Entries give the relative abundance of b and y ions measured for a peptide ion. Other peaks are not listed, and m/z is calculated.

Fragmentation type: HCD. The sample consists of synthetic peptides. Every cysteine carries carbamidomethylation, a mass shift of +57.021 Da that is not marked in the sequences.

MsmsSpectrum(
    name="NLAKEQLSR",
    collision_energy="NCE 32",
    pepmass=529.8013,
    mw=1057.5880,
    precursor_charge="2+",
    mz_values=[175.119,228.134,262.151,299.171,375.235,380.719,416.238,472.780,503.294,556.309,632.336,684.367,760.431,797.452,831.468,944.552],
    intensity_values=[10.00,62.01,9.00,25.00,7.00,24.00,52.00,26.00,28.00,4.00,72.02,1.00,62.99,1.00,100.00,2.00],
    label=["y1","b2","y2","b3","y3","y6^2+","y7^2+","y8^2+","y4","b5","y5","b6","y6","b7","y7","y8"]
)

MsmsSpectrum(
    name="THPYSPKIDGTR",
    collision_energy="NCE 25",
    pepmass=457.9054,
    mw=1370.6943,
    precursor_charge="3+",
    mz_values=[239.114,333.188,393.727,437.243,448.215,518.775,561.299,567.301,586.262,786.447,873.479],
    intensity_values=[35.01,4.00,2.00,7.00,4.00,3.00,5.00,100.00,2.00,5.00,3.00],
    label=["b2","y3","y7^2+","y8^2+","y4","y9^2+","y5","y10^2+","b5","y7","y8"]
)

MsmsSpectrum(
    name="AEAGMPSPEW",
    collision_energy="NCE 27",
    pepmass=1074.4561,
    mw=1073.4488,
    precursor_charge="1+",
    mz_values=[201.087,272.124,329.146,334.140,431.193,460.186,518.225,557.239,615.277,644.271,746.318,803.339,870.366,874.376],
    intensity_values=[1.00,1.00,5.00,2.00,83.98,13.00,10.00,3.00,100.00,9.00,7.00,3.00,4.00,4.00],
    label=["b2","b3","b4","y2","y3","b5","y4","b6","y5","b7","y6","y7","b9","y8"]
)

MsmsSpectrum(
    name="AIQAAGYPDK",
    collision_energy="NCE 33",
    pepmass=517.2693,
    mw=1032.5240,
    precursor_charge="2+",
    mz_values=[147.113,185.128,262.140,313.187,325.661,359.193,384.224,522.256,579.277,650.314,721.352,849.410],
    intensity_values=[40.99,15.00,9.00,14.00,3.00,100.00,3.00,10.00,18.99,25.00,31.01,18.01],
    label=["y1","b2","y2","b3","y6^2+","y3","b4","y4","y5","y6","y7","y8"]
)

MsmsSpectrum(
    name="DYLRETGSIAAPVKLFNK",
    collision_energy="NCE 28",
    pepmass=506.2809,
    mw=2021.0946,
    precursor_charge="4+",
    mz_values=[147.113,261.156,274.645,279.098,339.166,367.566,389.690,392.182,396.576,408.224,423.266,458.784,461.717,492.280,494.303,521.308,544.314,548.283,550.845,582.009,594.361,622.872,636.363,649.403,673.396,677.325,748.472,778.373,835.394,845.524,916.561,922.427,987.599],
    intensity_values=[5.00,3.00,1.00,16.00,1.00,3.00,3.00,2.00,1.00,2.00,30.00,10.00,2.00,3.00,31.01,3.00,17.00,2.00,13.00,100.00,11.00,16.00,5.00,3.00,3.00,3.00,1.00,3.00,3.00,17.00,4.00,6.00,2.00],
    label=["y1","y2","b4^2+","b2","b5^2+","y10^3+","b6^2+","b3","y11^3+","y3","y7^2+","y8^2+","b8^2+","y14^3+","y9^2+","y4","y15^3+","b4","y10^2+","y16^3+","y11^2+","y12^2+","y17^3+","y5","y13^2+","b5","y6","b6","b7","y7","y8","b8","y9"]
)

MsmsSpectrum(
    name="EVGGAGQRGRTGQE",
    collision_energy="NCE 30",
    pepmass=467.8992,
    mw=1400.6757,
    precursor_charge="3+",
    mz_values=[148.060,229.118,494.750,530.268,558.779,587.290,636.824],
    intensity_values=[2.00,1.00,13.00,9.00,9.00,100.00,3.00],
    label=["y1","b2","y9^2+","y10^2+","y11^2+","y12^2+","y13^2+"]
)

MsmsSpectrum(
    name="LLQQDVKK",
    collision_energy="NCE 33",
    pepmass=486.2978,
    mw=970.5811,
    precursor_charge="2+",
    mz_values=[147.113,227.175,275.208,355.234,373.214,374.276,429.756,489.303,598.320,617.362,697.388,745.420,825.483,858.504],
    intensity_values=[26.00,25.00,25.00,6.00,11.00,18.99,37.01,18.01,4.00,36.01,2.00,100.00,1.00,39.99],
    label=["y1","b2","y2","b3","y6^2+","y3","y7^2+","y4","b5","y5","b6","y6","b7","y7"]
)

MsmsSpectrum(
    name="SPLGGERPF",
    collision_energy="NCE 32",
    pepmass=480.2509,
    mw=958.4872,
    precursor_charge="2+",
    mz_values=[166.086,185.092,263.139,298.176,355.198,388.208,419.240,436.735,548.283,605.304,662.326,697.363,775.410,872.462],
    intensity_values=[1.00,24.00,5.00,4.00,2.00,1.00,3.00,18.99,1.00,12.00,100.00,1.00,56.01,3.00],
    label=["y1","b2","y2","b3","b4","y7^2+","y3","y8^2+","y4","y5","y6","b7","y7","y8"]
)